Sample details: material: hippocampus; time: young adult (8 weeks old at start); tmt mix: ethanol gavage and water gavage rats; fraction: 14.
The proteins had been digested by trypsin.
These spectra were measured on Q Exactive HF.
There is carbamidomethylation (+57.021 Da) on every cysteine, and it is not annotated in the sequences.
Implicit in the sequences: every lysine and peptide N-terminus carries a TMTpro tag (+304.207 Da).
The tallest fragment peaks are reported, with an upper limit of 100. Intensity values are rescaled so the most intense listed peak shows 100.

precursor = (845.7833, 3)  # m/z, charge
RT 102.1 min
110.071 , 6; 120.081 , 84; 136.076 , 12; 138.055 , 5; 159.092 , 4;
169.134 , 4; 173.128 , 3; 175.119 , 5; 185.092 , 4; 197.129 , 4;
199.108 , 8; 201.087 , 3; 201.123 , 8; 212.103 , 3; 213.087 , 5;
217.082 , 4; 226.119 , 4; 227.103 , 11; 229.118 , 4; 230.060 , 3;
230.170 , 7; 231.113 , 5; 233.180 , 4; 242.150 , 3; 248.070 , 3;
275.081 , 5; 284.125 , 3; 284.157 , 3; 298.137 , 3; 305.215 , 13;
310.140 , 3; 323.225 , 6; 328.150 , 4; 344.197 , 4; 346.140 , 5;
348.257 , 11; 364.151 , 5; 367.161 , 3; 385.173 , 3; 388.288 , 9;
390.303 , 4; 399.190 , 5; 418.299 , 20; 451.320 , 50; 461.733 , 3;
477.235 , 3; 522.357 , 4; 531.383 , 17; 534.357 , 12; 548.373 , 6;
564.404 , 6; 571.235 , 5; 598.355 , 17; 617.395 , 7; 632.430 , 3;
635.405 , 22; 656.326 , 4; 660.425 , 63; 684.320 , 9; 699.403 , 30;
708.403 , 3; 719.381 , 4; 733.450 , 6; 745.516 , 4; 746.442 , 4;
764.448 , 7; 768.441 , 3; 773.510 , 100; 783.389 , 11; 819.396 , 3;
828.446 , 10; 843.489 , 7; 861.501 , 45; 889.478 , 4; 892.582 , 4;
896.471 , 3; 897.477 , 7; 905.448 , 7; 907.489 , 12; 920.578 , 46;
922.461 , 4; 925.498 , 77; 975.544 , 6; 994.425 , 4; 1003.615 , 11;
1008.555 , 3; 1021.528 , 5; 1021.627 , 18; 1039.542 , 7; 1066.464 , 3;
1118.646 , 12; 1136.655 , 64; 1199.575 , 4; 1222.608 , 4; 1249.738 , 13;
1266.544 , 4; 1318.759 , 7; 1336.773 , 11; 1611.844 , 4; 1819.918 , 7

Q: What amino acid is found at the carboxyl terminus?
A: Lysine [K].

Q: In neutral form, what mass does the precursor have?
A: A neutral mass of 2534.328 Da follows from (m/z − 1.00728) × 3.

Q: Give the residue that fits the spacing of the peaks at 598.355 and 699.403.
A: They sit 101.048 apart, and that matches threonine (T) (residue mass 101.048).

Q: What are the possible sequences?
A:
1) LLELFTDLSCNPETM(ox)K (99%)

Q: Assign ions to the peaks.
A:
- immonium F, 120.081
- int. LS-CO, 173.128
- int. PE-CO, 199.108
- int. LS, 201.123
- int. NP, 212.103
- int. TD, 217.082
- int. PE, 227.103
- int. DL, 229.118
- int. SC-H2O, 230.060
- int. SC, 248.070
- int. CN, 275.081
- intact tag, 305.215
- int. PET-H2O, 310.140
- int. PET, 328.150
- int. FTD-H2O, 346.140
- int. FTD, 364.151
- a1+, 390.303
- b1+, 418.299
- y1+, 451.320
- int. LFTD, 477.235
- b2+, 531.383
- y2-CH4SO+, 534.357
- y2+, 598.355
- a3+, 632.430
- y3-CH4SO+, 635.405
- b3+, 660.425
- y3+, 699.403
- a4+, 745.516
- y4-CH4SO+, 764.448
- b4+, 773.510
- y4+, 828.446
- y5-CH4SO+, 861.501
- a5+, 892.582
- y5-H2O+, 907.489
- b5+, 920.578
- y5+, 925.498
- y6-CH4SO+, 975.544
- b6-H2O+, 1003.615
- y6-H2O+, 1021.528
- b6+, 1021.627
- y6+, 1039.542
- b7-H2O+, 1118.646
- b7+, 1136.655
- y7+, 1199.575
- y8-CH4SO+, 1222.608
- b8+, 1249.738
- b9-H2O+, 1318.759
- b9+, 1336.773
- b13-NH3+, 1819.918